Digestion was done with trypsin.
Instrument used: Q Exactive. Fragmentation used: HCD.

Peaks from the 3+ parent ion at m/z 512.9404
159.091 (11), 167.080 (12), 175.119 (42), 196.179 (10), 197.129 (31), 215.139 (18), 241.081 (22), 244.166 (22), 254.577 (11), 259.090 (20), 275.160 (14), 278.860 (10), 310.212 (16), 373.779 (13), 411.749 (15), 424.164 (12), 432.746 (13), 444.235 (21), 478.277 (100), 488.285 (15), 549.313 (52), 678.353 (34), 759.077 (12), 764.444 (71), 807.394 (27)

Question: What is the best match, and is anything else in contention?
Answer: KYPVLEEEAGFVR - 0.99

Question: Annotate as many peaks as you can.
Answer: {"y1": 175.119, "y4": 478.277, "y5": 549.313, "y5^2+": 275.160, "y6": 678.353, "y7": 807.394, "b4": 488.285, "int PV": 197.129, "int EE-H2O": 241.081, "int EE": 259.090, "int PVL": 310.212}

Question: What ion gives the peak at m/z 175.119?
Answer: The peak at m/z 175.119 comes from y1, that is, the last residue (R), charge 1+.

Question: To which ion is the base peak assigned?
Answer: The ion y4 gives the peak at m/z 478.277; it corresponds to the last 4 residues (GFVR), charge 1+.